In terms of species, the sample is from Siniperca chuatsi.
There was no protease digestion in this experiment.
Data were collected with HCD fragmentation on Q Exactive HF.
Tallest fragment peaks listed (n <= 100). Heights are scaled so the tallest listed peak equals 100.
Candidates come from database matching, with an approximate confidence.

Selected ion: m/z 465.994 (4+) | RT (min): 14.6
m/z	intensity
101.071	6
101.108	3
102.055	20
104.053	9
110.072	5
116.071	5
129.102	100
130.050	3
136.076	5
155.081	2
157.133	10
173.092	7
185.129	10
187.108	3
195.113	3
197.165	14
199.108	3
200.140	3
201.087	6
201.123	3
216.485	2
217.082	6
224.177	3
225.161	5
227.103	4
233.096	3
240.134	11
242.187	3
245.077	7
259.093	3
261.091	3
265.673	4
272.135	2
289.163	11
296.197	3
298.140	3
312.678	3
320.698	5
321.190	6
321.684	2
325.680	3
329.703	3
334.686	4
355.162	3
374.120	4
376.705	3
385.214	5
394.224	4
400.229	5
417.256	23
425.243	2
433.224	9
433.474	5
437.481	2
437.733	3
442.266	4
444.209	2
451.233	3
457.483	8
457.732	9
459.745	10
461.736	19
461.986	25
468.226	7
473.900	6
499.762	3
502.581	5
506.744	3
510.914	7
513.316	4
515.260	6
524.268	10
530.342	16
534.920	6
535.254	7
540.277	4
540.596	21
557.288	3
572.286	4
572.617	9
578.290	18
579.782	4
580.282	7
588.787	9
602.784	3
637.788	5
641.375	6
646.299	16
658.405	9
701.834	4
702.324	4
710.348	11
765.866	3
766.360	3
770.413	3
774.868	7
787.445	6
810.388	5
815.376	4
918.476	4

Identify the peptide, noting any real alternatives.
KLAEKDEEMEQIKRN 99%

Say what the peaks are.
101.071 imm(Q); 101.108 a_1; 102.055 imm(E); 104.053 imm(M); 157.133 internal LA-CO; 173.092 internal AE-CO; 185.129 internal LA; 201.087 internal AE; 217.082 internal DE-CO; 224.177 b_2-H2O; 225.161 b_2-NH3; 233.096 internal EM-CO; 242.187 b_2; 245.077 internal DE; 259.093 internal EE; 261.091 internal EM; 265.673 y_4^2; 272.135 y_2-NH3; 289.163 y_2; 296.197 b_3-NH3; 321.190 y_5-NH3^2; 329.703 y_5^2; 334.686 b_6-NH3^2; 374.120 internal DEE; 385.214 y_6-H2O^2; 394.224 y_6^2; 400.229 y_3-NH3; 417.256 y_3; 425.243 b_4-NH3; 442.266 b_4; 444.209 internal AEKD; 451.233 y_7-NH3^2; 459.745 y_7^2; 461.736 p-NH3^4; 461.986 p-NH3^4 iso1; 473.900 y_11^3; 513.316 y_4-NH3; 515.260 y_8-H2O^2; 524.268 y_8^2; 530.342 y_4; 540.596 y_13^3; 578.290 y_14^3; 579.782 y_9-H2O^2; 580.282 y_9-NH3^2; 588.787 y_9^2; 637.788 y_10-NH3^2; 641.375 y_5-NH3; 646.299 y_10^2; 658.405 y_5; 701.834 y_11-NH3^2; 710.348 y_11^2; 765.866 y_12-H2O^2; 766.360 y_12-NH3^2; 770.413 y_6-NH3; 774.868 y_12^2; 787.445 y_6; 810.388 y_13^2; 918.476 y_7

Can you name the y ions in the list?
y2, y3, y4, y5, y6, y7, y8, y9, y10, y11, y12, y13 and y14.

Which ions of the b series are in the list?
b2 and b4.

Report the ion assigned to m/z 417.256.
It is y_3 at m/z 417.256: the last 3 residues (KRN), charge 1+.

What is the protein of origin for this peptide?
Fast skeletal muscle myosin heavy chain isoform 2 (G0YU49), residues 1578 to 1592; the same sequence is also encoded elsewhere (other genes: 3).